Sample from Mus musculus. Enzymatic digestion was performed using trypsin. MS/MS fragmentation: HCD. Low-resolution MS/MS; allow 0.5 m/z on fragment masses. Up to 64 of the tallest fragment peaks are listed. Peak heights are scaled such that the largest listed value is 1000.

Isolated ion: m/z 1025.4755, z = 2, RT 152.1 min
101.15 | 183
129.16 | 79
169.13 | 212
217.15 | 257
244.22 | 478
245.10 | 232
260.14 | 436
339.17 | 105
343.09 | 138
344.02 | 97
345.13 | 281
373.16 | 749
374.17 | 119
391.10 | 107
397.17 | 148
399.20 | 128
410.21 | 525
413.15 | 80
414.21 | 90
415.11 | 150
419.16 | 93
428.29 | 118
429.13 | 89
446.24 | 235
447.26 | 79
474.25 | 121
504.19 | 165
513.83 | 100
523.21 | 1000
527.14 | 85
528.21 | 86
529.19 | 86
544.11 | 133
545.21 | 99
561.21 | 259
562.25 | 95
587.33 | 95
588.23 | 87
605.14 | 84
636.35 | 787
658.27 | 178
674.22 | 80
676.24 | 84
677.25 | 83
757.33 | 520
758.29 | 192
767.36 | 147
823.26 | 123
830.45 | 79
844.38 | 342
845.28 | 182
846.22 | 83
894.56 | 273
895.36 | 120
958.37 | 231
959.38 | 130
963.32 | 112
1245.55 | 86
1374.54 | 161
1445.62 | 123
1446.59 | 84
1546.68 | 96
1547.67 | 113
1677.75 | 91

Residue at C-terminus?
Lysine [K].

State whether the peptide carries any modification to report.
No, there is none to report.

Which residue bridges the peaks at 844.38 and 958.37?
The spacing of 113.99 matches asparagine (N), whose residue mass is 114.04.

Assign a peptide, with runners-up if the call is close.
LMQMTAEESANSPVDTTPK
Reliability: confident
Also possible: none

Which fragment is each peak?
244.22 → y2
446.24 → y4
561.21 → y5
757.33 → y7
844.38 → y8
958.37 → y9
1245.55 → y12
1374.54 → y13
1445.62 → y14
1546.68 → y15
1677.75 → y16
245.10 → b2
373.16 → b3
504.19 → b4
605.14 → b5
676.24 → b6
129.16 → y1-18
428.29 → y4-18
544.11 → y5-17
830.45 → y16-18^2+
587.33 → b5-18
658.27 → b6-18
217.15 → a2
345.13 → y3 or a3
374.17 → b3 iso1
447.26 → y4 iso1
562.25 → y5 iso1
758.29 → y7 iso1
845.28 → y8 iso1
959.38 → y9 iso1
1446.59 → y14 iso1
1547.67 → y15 iso1

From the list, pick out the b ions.
b2, b3, b4, b5 and b6.

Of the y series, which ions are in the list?
y2, y4, y5, y7, y8, y9, y12, y13, y14, y15 and y16.